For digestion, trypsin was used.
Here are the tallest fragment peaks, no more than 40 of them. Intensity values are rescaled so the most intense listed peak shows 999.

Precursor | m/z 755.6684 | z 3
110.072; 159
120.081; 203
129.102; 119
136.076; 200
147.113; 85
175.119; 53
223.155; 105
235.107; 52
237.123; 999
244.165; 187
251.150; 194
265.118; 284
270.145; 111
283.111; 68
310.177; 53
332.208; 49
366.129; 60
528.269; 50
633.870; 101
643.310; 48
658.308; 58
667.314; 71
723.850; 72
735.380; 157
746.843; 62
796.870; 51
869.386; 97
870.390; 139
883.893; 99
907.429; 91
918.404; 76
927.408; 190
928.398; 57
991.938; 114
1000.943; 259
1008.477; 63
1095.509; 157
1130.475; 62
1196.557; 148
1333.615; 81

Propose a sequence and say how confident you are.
{"TYFSC(+71.04)TSAHTSTGDGTAMVTR": "90%"}

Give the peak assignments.
y_1 175.119, y_7 735.380, y_9 907.429, y_10 1008.477, y_11 1095.509, y_12 1196.557, y_13 1333.615, y_13²⁺ 667.314, y_16²⁺ 796.870, y_17²⁺ 883.893, y_18²⁺ 927.408, y_19²⁺ 1000.943, b_2 265.118, y_13-H2O²⁺ 658.308, y_18-H2O²⁺ 918.404, y_19-H2O²⁺ 991.938, a_2 237.123, int. FS 235.107, immonium H 110.072, immonium F 120.081, immonium Y 136.076

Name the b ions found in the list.
b2.

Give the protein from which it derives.
Succinate dehydrogenase [ubiquinone] flavoprotein subunit, mitochondrial (Sdha, Q8K2B3), residues 262 to 282.

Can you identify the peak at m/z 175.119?
At m/z 175.119 the ion is y_1, which denotes the last residue (R), charge 1+.

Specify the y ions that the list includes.
y1, y7, y9, y10, y11, y12, y13, y16, y17, y18 and y19.